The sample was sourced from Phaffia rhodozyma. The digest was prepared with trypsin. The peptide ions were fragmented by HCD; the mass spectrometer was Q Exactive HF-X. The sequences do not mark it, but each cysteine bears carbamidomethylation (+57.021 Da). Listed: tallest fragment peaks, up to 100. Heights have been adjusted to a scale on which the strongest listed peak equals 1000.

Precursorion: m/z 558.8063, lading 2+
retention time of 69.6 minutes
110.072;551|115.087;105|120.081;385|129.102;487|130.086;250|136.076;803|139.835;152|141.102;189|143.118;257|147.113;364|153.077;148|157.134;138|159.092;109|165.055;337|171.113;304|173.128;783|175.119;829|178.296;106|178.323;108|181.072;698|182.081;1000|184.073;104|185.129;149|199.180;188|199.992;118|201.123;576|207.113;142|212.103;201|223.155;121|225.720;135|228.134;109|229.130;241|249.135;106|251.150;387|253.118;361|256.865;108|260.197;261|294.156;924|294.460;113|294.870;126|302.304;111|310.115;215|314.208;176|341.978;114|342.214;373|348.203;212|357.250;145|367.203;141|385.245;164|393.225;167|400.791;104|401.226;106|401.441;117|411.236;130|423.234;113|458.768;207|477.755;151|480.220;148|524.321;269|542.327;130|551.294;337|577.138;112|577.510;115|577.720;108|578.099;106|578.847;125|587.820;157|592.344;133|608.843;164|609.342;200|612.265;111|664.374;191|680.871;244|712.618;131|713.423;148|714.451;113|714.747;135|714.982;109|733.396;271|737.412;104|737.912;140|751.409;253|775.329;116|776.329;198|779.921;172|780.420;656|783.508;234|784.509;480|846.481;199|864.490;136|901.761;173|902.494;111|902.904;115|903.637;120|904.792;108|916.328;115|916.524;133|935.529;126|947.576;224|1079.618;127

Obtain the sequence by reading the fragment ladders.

Precursor m/z 558.8063 at 2+ works out to 1115.598 Da neutral mass.

b series | from N-terminus | start H+ (1.007):
b? 423.234: +422.227 = residues left unassigned
b? 551.294: +128.060 = Q
b? 664.374: +113.080 = L/I
b? 751.409: +87.035 = S
b? 864.490: +113.081 = L/I
b? 935.529: +71.039 = A
From the final b ion to the whole peptide (MH+ minus water): 163.07 = Y

Reading, N- to C-terminus: <gap 422.227>QLSLAY (unresolved stretches are given as masses). I and L are not distinguished.

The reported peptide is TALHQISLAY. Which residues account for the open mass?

TALH weighs 422.228, for the gap of 422.227.
The peptide's calculated mass is 1115.598 Da.

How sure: 0.99
Ions assigned: 182.081 y1 +Y, 253.118 y2 +A, 423.234 b4, 551.294 b5 +Q, 664.374 b6 +I, 751.409 b7 +S, 864.490 b8 +L, 935.529 b9 +A, 733.396 b7-H2O, 367.203 b7-H2O++, 846.481 b8-H2O, 110.072 imm(H), 136.076 imm(Y)